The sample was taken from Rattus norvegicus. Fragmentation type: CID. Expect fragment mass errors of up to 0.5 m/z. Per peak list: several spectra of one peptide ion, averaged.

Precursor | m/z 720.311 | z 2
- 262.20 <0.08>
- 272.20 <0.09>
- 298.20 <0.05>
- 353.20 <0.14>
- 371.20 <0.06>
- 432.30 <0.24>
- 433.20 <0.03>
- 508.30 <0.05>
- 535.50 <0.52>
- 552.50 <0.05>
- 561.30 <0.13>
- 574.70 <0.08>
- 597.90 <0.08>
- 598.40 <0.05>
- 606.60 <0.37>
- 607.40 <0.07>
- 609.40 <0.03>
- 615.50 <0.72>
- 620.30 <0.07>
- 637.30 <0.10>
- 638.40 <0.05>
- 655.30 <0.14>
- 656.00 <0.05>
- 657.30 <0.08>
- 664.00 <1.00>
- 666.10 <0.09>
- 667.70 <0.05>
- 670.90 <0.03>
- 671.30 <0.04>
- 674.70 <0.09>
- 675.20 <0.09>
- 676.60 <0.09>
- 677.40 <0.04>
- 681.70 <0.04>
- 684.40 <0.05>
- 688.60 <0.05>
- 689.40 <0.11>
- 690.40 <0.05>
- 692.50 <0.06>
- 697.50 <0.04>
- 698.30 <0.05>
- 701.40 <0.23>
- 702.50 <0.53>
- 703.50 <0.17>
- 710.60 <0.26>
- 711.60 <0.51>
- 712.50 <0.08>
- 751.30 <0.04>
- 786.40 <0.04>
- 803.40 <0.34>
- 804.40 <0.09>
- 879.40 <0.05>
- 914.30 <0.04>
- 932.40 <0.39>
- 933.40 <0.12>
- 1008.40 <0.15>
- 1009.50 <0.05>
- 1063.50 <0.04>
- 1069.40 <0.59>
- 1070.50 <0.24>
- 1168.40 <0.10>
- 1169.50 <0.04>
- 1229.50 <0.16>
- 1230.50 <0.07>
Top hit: LPC[+57.0215]HENQEC[+57.0215]PR - 0.99
Molecular formula: C57H90N20O20S2
Calculated mass: 1438.6082 Da
Explained intensity: 67%
Cleavages seen: 9 of 10
Stretches of unproven order: P10-R11
Annotated peaks:
- 262.20 <0.08> "?"
- 272.20 <0.09> "y2"
- 298.20 <0.05> "?"
- 353.20 <0.14> "b3-H2O"
- 371.20 <0.06> "b3"
- 432.30 <0.24> "y3"
- 433.20 <0.03> "y3 iso1"
- 508.30 <0.05> "b4"
- 535.50 <0.52> "y8 2+"
- 552.50 <0.05> "?"
- 561.30 <0.13> "y4"
- 574.70 <0.08> "?"
- 597.90 <0.08> "?"
- 598.40 <0.05> "?"
- 606.60 <0.37> "?"
- 607.40 <0.07> "?"
- 609.40 <0.03> "a5"
- 615.50 <0.72> "y9 2+"
- 620.30 <0.07> "b5-NH3"
- 637.30 <0.10> "b5"
- 638.40 <0.05> "b5 iso1"
- 655.30 <0.14> "?"
- 656.00 <0.05> "?"
- 657.30 <0.08> "?"
- 664.00 <1.00> "y10 2+"
- 666.10 <0.09> "?"
- 667.70 <0.05> "?"
- 670.90 <0.03> "?"
- 671.30 <0.04> "y5-H2O"
- 674.70 <0.09> "?"
- 675.20 <0.09> "?"
- 676.60 <0.09> "?"
- 677.40 <0.04> "?"
- 681.70 <0.04> "?"
- 684.40 <0.05> "?"
- 688.60 <0.05> "?"
- 689.40 <0.11> "y5"
- 690.40 <0.05> "y5 iso1"
- 692.50 <0.06> "?"
- 697.50 <0.04> "?"
- 698.30 <0.05> "?"
- 701.40 <0.23> "?"
- 702.50 <0.53> "?"
- 703.50 <0.17> "?"
- 710.60 <0.26> "?"
- 711.60 <0.51> "parent-H2O 2+"
- 712.50 <0.08> "?"
- 751.30 <0.04> "b6"
- 786.40 <0.04> "y6-NH3"
- 803.40 <0.34> "y6"
- 804.40 <0.09> "y6 iso1"
- 879.40 <0.05> "b7"
- 914.30 <0.04> "y7-H2O"
- 932.40 <0.39> "y7"
- 933.40 <0.12> "y7 iso1"
- 1008.40 <0.15> "b8"
- 1009.50 <0.05> "b8 iso1"
- 1063.50 <0.04> "?"
- 1069.40 <0.59> "y8"
- 1070.50 <0.24> "y8 iso1"
- 1168.40 <0.10> "b9"
- 1169.50 <0.04> "b9 iso1"
- 1229.50 <0.16> "y9"
- 1230.50 <0.07> "y9 iso1"